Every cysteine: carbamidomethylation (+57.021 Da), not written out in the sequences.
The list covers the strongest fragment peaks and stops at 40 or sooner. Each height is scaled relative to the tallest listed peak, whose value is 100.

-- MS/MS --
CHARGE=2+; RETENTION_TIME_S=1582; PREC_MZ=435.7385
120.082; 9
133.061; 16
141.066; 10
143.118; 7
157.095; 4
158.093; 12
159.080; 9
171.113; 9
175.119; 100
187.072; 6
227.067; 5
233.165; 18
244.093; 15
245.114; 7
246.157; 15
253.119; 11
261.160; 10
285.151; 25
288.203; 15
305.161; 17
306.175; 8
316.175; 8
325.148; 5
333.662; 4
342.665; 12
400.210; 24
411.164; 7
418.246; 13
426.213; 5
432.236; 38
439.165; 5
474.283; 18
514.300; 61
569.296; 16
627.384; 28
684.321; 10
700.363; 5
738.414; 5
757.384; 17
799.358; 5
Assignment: LGADPEIR
P(correct): 0.98
Modified residues: none; Molecular formula: C37H63N11O13; Calculated mass: 869.4607 Da; Precursor mass error: +2.0 ppm; Explained intensity: 39%; Bond coverage: 5 of 7; Organism: Brucella abortus; Neutral mass: 869.462 Da; Cleavage: one end was not made by the enzyme; Stretches of unproven order: A3-D4, P5-E6
Peak labels: 143.12 a2 | 158.09 y1-NH3 | 171.11 b2 | 175.12 y1 | 244.09 int(GAD) | 288.20 y2 | 514.30 y4 | 700.36 y6 | 757.38 y7

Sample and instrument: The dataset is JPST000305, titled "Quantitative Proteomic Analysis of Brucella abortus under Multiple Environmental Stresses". Sample species: Brucella abortus. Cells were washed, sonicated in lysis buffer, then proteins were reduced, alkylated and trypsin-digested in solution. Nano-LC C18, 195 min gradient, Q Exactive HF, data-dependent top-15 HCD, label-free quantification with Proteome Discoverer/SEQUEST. Recorded for this sample: strain: 104-M; material: cells. The protein sample was treated with trypsin for digestion.